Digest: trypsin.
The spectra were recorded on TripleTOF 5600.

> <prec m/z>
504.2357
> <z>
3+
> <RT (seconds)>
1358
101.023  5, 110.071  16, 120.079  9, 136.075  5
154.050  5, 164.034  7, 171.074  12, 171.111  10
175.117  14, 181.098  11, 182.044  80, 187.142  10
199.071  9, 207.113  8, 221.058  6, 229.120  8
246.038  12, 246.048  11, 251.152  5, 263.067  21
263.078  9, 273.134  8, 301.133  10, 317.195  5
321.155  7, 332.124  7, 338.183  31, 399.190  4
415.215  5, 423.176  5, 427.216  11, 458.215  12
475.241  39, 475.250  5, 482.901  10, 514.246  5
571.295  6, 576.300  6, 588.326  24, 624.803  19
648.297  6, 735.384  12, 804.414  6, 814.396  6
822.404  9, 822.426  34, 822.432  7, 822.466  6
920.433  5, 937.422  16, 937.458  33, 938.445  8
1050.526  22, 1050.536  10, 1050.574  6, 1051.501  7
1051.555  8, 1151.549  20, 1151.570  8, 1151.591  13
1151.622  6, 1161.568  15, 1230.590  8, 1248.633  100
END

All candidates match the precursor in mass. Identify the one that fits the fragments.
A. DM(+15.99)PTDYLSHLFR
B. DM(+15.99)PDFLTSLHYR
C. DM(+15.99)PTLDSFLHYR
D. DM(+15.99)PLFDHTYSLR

C, namely DM(+15.99)PTLDSFLHYR. Totals of matched b and y ions: 7 for A, 9 for B, 13 for C and 6 for D.

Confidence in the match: 99%
Identified fragments: imm. H at 110.071, imm. F at 120.079, imm. Y at 136.075, y1 at 175.117, b2-CH4SO at 199.071, internal LD at 229.120, internal LH at 251.152, b2 at 263.067, internal HY-CO at 273.134, internal HY at 301.133, y2-NH3 at 321.155, a3 at 332.124, y2 at 338.183, internal PTLD at 427.216, y3-NH3 at 458.215, y3 at 475.241, p-CH4SO^3 at 482.901, internal PTLDS at 514.246, y4-NH3 at 571.295, y9^2 at 576.300, y4 at 588.326, y10^2 at 624.803, y5 at 735.384, y6-H2O at 804.414, y6 at 822.426, y7-NH3 at 920.433, y7 at 937.458, y8 at 1050.536, y8 isotope at 1051.555, y9 at 1151.591, y10-H2O at 1230.590, y10 at 1248.633